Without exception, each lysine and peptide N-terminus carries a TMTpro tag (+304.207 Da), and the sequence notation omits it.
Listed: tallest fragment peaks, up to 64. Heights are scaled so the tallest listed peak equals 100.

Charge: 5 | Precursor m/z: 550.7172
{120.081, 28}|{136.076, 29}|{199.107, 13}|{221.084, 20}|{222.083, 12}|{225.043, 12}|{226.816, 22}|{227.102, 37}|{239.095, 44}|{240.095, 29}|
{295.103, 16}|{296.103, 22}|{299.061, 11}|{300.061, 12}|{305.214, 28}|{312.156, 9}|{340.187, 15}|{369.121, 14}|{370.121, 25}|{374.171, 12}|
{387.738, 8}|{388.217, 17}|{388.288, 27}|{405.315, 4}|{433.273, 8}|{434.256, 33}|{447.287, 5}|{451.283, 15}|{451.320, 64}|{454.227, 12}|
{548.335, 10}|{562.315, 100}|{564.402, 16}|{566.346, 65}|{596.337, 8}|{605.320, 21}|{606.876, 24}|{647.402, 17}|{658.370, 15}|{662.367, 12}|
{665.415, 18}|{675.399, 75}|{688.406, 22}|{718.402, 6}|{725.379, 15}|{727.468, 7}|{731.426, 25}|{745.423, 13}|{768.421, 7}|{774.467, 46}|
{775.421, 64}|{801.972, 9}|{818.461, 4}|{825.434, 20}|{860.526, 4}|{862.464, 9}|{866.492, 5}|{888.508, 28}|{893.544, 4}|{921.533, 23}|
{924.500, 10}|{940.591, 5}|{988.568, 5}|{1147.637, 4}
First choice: EQIVFPEINYDKVDK, confident
PTMs: only the fixed ones
Chemical formula: C108[13C]21H204N22[15N]6O36
Precursor mass error: -0.9 ppm
Bond coverage: 13 of 14
Precursor neutral mass: 2748.550 Da
Order not shown by the fragments: D11-K12
Annotation:
451.320	y1
566.346	y2
665.415	y3
606.876	y5^2
688.406	y6^2
745.423	y7^2
801.972	y8^2
866.492	y9^2
434.256	b1
562.315	b2
675.399	b3
774.467	b4
921.533	b5
1147.637	b7
548.335	y2-H2O
658.370	b3-NH3
647.402	a3
893.544	a5
199.107	internal PE-CO
227.102	internal PE
340.187	internal PEI
374.171	internal FPE
454.227	internal PEIN
120.081	Imm-F
136.076	Imm-Y
305.214	tag ion

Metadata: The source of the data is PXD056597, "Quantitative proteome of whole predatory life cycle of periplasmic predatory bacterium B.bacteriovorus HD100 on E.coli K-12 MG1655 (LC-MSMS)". Biological source: Bdellovibrio bacteriovorus HD100. Recorded for this sample: strain: HD100 and K-12 MG1655; material: cell pellet; genotype: wild type; medium: Ca/HEPES buffer. The proteins underwent trypsin digestion. Instrument: Orbitrap Fusion Lumos.